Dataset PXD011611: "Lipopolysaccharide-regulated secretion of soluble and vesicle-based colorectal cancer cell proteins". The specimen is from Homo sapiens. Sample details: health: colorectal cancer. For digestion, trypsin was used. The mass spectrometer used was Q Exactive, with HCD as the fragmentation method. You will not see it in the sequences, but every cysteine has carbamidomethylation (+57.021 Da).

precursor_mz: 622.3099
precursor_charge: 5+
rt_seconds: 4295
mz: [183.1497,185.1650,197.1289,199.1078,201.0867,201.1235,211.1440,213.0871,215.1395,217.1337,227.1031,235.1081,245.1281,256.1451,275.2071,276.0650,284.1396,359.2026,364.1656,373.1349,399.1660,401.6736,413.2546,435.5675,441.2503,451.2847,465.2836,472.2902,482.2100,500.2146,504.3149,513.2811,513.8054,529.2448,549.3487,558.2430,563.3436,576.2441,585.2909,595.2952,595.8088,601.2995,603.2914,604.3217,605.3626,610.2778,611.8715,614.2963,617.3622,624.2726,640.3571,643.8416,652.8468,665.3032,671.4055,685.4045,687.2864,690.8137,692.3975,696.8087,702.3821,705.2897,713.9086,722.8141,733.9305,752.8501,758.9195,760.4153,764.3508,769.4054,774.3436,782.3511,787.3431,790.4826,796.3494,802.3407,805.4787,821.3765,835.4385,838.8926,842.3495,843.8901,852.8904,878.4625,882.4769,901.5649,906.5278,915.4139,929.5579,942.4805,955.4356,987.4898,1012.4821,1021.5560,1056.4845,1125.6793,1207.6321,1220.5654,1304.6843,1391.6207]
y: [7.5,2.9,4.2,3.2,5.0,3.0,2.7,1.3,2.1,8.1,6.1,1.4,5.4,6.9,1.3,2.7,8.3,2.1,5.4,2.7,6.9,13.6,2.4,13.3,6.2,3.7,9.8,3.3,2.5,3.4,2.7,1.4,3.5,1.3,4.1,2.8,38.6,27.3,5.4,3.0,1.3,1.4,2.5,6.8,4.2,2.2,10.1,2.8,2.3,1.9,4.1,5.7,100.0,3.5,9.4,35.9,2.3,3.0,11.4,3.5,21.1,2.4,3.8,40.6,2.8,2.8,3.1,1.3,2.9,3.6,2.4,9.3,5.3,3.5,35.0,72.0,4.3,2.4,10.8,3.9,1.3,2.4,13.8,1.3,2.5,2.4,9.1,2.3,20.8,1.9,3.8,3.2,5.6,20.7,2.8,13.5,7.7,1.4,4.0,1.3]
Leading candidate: AEGDGKM(ox)HITLCDFIVPWDTLSTTQKK
Probability: 0.99
Modified residues: oxidation on M7; Precursor error: +0.9 ppm; Bond coverage: 20 of 26; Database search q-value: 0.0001; Measured neutral mass: 3106.513 Da; Stretches of unproven order: A1-E2, G3-D4, G5-M7, T24-Q25
Fragment ions:
m/z 197.1289: VP internal
m/z 201.0867: b2
m/z 201.1235: LS internal
m/z 215.1395: IT internal
m/z 256.1451: PW-CO internal
m/z 275.2071: y2
m/z 276.0650: CD internal
m/z 284.1396: PW internal
m/z 373.1349: b4
m/z 399.1660: PWD internal
m/z 435.5675: y11+++
m/z 465.2836: HITL internal
m/z 482.2100: b13+++
m/z 500.2146: PWDT internal
m/z 504.3149: y4
m/z 585.2909: b11++
m/z 595.8088: y10-NH3++
m/z 604.3217: y10++
m/z 605.3626: y5
m/z 643.8416: y11-H2O++
m/z 652.8468: y11++
m/z 665.3032: b12++
m/z 687.2864: b7-H2O
m/z 692.3975: y6
m/z 702.3821: y12++
m/z 705.2897: b7
m/z 722.8141: b13++
m/z 758.9195: y13++
m/z 787.3431: b14-H2O++
m/z 796.3494: b14++
m/z 805.4787: y7
m/z 842.3495: b8
m/z 843.8901: b15-H2O++
m/z 852.8904: b15++
m/z 906.5278: y8
m/z 955.4356: b9
m/z 1021.5560: y9
m/z 1056.4845: b10
m/z 1207.6321: y10
m/z 1304.6843: y11